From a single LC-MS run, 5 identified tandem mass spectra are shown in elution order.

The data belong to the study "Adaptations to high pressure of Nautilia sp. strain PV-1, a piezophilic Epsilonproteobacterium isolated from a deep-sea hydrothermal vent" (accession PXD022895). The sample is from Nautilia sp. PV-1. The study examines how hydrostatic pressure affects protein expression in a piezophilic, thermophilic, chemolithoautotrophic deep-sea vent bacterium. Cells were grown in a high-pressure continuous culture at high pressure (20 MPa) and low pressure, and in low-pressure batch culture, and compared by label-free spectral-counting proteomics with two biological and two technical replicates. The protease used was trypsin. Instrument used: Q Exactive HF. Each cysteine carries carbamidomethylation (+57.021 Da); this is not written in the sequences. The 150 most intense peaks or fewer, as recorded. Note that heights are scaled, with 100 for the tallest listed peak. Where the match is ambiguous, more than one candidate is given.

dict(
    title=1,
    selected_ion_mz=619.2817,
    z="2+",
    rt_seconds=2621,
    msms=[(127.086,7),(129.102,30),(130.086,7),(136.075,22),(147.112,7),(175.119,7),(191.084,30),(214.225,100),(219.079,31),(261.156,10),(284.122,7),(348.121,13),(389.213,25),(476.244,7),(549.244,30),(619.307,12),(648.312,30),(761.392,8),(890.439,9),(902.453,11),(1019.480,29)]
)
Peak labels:
  147.11 y1
  261.16 y2
  389.21 y4
  549.24 y5
  648.31 y6
  761.39 y7
  890.44 y8
  1019.48 y9
  219.08 b2
  348.12 b3
  129.10 y1-H2O
  130.09 y1-NH3
  284.12 b3-CH4SO
  191.08 a2
Proposed sequence: M(+15.99)AEELVCGANK
Assignment confidence: 99%
Close rivals: none
Calculated mass: 1236.5479 Da
Intensity explained: 61%

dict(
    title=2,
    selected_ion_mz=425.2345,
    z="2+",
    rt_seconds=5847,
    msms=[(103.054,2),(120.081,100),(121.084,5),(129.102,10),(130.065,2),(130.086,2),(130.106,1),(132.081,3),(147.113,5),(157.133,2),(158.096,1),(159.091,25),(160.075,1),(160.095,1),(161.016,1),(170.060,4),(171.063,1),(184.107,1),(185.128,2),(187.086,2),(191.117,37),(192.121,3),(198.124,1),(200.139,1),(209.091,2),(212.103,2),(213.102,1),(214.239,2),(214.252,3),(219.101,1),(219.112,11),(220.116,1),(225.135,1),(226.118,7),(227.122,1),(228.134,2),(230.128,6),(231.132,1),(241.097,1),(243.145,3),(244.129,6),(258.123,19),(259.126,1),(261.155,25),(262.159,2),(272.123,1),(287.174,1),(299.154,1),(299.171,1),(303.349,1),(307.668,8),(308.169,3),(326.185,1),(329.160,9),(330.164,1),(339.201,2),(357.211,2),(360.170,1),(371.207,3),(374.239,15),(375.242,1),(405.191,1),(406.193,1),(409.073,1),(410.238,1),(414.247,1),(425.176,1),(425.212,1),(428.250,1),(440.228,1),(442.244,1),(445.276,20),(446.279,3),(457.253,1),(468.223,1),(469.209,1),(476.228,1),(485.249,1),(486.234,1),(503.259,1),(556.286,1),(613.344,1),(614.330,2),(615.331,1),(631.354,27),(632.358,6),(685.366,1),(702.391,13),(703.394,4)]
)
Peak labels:
  147.11 y1
  261.16 y2
  374.24 y3
  445.28 y4
  631.35 y5
  702.39 y6
  219.11 b2
  405.19 b3
  476.23 b4
  129.10 y1-H2O
  130.09 y1-NH3
  243.15 y2-H2O
  244.13 y2-NH3
  357.21 y3-NH3
  428.25 y4-NH3
  614.33 y5-NH3
  307.67 y5-NH3^2+
  685.37 y6-NH3
  191.12 a2
  157.13 internal AL-CO
  185.13 internal AL
  200.14 internal LN-CO
  228.13 internal LN
  230.13 internal AW-CO
  258.12 internal AW
  299.17 internal ALN
  329.16 internal AWA
  371.21 internal WAL
  442.24 internal AWAL
  485.25 internal WALN
  120.08 imm(F)
  159.09 imm(W)
  121.08 imm(F) 13C
  130.11 y1-H2O 13C
  160.10 imm(W) 13C
  192.12 a2 13C
  220.12 b2 13C
  231.13 internal AW-CO 13C
  259.13 internal AW 13C
  262.16 y2 13C
  308.17 y5-NH3^2+ 13C
  330.16 internal AWA 13C
  375.24 y3 13C
  406.19 b3 13C
  446.28 y4 13C
  615.33 y5-NH3 13C
  632.36 y5 13C
  703.39 y6 13C
Proposed sequence: FAWALNK
Assignment confidence: 99%
Close rivals: none
Calculated mass: 848.4545 Da
Intensity explained: 89%

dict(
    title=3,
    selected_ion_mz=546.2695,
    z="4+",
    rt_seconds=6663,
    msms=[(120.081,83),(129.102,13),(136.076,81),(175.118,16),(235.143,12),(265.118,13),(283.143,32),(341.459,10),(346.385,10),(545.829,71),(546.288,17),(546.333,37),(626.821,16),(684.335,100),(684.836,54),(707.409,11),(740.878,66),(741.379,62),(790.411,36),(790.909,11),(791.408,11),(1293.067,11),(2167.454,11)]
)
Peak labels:
  175.12 y1
  626.82 y10^2+
  684.34 y11^2+
  740.88 y12^2+
  790.41 y13^2+
  265.12 a2
  120.08 imm(F)
  136.08 imm(Y)
  684.84 y11^2+ 13C
  741.38 y12^2+ 13C
  790.91 y13^2+ 13C
  791.41 y13^2+ 13C2
Proposed sequence: EYFYVIDEHERNDALIR
Assignment confidence: 90%
Close rivals: none
Calculated mass: 2181.0491 Da
Intensity explained: 70%

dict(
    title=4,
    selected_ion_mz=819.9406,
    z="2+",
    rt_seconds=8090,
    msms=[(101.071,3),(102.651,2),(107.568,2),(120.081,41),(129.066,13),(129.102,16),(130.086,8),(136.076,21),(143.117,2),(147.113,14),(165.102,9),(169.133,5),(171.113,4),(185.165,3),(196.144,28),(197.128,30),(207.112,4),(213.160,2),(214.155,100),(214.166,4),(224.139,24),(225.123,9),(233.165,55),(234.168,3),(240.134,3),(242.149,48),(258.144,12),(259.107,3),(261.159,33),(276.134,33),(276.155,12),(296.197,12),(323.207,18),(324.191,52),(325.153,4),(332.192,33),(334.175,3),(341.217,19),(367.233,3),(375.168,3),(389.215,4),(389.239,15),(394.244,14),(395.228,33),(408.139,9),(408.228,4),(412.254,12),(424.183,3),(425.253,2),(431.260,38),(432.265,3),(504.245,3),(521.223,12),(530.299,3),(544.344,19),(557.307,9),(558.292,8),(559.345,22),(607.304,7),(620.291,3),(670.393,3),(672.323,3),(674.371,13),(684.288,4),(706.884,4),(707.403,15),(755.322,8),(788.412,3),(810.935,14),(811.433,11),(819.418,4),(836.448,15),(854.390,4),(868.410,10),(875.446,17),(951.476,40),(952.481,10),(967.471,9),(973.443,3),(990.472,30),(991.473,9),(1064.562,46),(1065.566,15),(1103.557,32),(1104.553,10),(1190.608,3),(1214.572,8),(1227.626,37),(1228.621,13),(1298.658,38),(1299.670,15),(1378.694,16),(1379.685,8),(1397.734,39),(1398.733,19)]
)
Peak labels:
  147.11 y1
  332.19 y3
  431.26 y4
  544.34 y5
  707.40 y6
  836.45 y7
  951.48 y8
  1064.56 y9
  1227.63 y10
  1298.66 y11
  1397.73 y12
  242.15 b2
  341.22 b3
  412.25 b4
  129.10 y1-H2O
  130.09 y1-NH3
  258.14 y2-NH3
  224.14 b2-H2O
  225.12 b2-NH3
  323.21 b3-H2O
  324.19 b3-NH3
  394.24 b4-H2O
  395.23 b4-NH3
  557.31 b5-H2O
  558.29 b5-NH3
  670.39 b6-H2O
  1190.61 b10-H2O
  101.07 a1
  214.16 a2
  810.94 precursor-H2O^2+
  143.12 internal VA-CO
  171.11 internal VA
  185.17 internal IV-CO
  213.16 internal IV
  334.18 internal VAY
  408.14 internal DEY
  521.22 internal YLDE
  136.08 imm(Y)
  432.27 y4 13C
  811.43 precursor-H2O^2+ 13C
  952.48 y8 13C
  1065.57 y9 13C
  1228.62 y10 13C
  1299.67 y11 13C
  1398.73 y12 13C
Proposed sequence: QIVAYLDEYIVGQK
Assignment confidence: 99%
Close rivals: none
Calculated mass: 1637.8665 Da
Intensity explained: 61%

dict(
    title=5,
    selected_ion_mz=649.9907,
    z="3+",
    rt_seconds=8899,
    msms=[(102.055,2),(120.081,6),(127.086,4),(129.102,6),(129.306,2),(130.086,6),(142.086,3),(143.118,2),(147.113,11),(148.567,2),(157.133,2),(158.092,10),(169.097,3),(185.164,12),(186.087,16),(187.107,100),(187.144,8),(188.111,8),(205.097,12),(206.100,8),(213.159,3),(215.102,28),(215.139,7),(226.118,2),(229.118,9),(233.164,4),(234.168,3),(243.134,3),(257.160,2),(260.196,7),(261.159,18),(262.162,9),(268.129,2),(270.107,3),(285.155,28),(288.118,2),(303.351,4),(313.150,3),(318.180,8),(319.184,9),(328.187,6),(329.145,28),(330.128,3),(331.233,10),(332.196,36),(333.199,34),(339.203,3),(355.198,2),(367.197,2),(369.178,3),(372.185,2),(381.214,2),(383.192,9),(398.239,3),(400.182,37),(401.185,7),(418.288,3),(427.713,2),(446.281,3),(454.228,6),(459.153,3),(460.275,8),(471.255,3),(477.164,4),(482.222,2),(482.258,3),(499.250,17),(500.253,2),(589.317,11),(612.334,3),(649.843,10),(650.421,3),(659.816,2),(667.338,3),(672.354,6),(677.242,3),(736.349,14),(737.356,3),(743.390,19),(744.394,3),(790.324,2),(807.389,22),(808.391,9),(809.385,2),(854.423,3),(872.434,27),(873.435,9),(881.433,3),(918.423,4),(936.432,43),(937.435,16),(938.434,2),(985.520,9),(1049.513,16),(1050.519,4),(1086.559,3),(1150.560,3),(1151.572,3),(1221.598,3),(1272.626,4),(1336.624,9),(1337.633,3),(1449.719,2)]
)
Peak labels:
  147.11 y1
  260.20 y2
  331.23 y3
  460.28 y4
  589.32 y5
  736.35 y6
  807.39 y7
  936.43 y8
  1049.51 y9
  1150.56 y10
  1221.60 y11
  1336.62 y12
  1449.72 y13
  215.10 b2
  329.15 b3
  400.18 b4
  499.25 b5
  612.33 b6
  129.10 y1-H2O
  130.09 y1-NH3
  672.35 y6-CH4SO
  743.39 y7-CH4SO
  872.43 y8-CH4SO
  918.42 y8-H2O
  985.52 y9-CH4SO
  1086.56 y10-CH4SO
  1272.63 y12-CH4SO
  659.82 y12-H2O^2+
  482.22 b5-NH3
  881.43 b9-H2O
  187.11 a2
  372.19 a4
  471.26 a5
  158.09 internal NA-CO
  185.16 internal VI-CO
  186.09 internal NA
  187.14 internal TI-CO
  213.16 internal VI
  215.14 internal TI
  229.12 internal ID
  243.13 internal IE
  270.11 internal DAT-H2O
  285.16 internal VNA
  288.12 internal DAT
  328.19 internal VID
  330.13 internal EEA
  398.24 internal NAVI
  477.16 internal EAM(+15.99)E
  102.06 imm(E)
  188.11 a2 13C
  401.19 b4 13C
  500.25 b5 13C
  737.36 y6 13C
  744.39 y7-CH4SO 13C
  808.39 y7 13C
  873.44 y8-CH4SO 13C
  937.44 y8 13C
  938.43 y8 13C2
  1050.52 y9 13C
  1151.57 y10 13C
  1337.63 y12 13C
Proposed sequence: DVNAVIDATIEAM(+15.99)EEALK
Assignment confidence: 99%
Close rivals: none
Calculated mass: 1946.9507 Da
Intensity explained: 73%